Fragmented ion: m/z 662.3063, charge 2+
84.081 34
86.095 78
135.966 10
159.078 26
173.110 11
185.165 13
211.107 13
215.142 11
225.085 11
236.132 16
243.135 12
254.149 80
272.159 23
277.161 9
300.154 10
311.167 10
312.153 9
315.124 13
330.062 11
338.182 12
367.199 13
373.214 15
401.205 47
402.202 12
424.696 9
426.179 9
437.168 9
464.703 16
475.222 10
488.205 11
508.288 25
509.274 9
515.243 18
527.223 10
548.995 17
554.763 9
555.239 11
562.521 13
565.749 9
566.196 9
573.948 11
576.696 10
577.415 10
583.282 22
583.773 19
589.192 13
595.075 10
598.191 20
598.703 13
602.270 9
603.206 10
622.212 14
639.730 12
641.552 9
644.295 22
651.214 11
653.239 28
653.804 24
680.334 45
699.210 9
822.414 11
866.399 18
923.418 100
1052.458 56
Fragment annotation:
ion	m/z
y2 +YR	338.182
y4 +GI	508.288
y6 +GD	680.334
y8 +GE	866.399
y9 +G	923.418
y10 +E	1052.458
y11(2+) +L	583.282
b2 +AS	159.078
b3 +L	272.159
b4 +E	401.205
b6 +GG	515.243
b7 +E	644.295
y8-18(2+)	424.696
b3-18	254.149
precursor-17(2+)	653.804
internal LE	243.135
internal LEG	300.154
imm L/I	86.095
Putative peptide: ASLEGGEGDGIYR
Confidence in the match: highly likely, 90%
Modified residues: none; Molecular formula: C55H86N16O22; Mass error: -9.2 ppm; Share of listed intensity explained: 52%; Bond coverage: 8 of 12; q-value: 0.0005; Protein match: Glucose 1-dehydrogenase (ywfD1, I3R7E8); Species: Haloferax mediterranei; Measured neutral mass: 1322.598 Da; Order not shown by the fragments: A1-S2, G8-D9, G10-I11, Y12-R13

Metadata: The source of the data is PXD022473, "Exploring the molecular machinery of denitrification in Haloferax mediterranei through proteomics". This sample is of Haloferax mediterranei ATCC 33500 origin. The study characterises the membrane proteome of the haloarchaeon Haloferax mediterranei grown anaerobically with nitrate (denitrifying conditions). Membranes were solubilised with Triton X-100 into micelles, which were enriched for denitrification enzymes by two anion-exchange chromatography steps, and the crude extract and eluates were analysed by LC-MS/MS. The sample: strain: R-4 (ATCC 33500); material: membrane fraction (detergent micelles); genotype: wild type; treatment: anaerobic with 50 mM nitrate (denitrifying); time: 6 days anaerobic incubation; medium: 20% salt water with 0.5% yeast extract; extract: Triton X-100 solubilised membrane proteins; method: reversed-phase peptide LC, positive ESI QTOF, Auto MS/MS. The digest was prepared with trypsin. Fragmentation type: CID.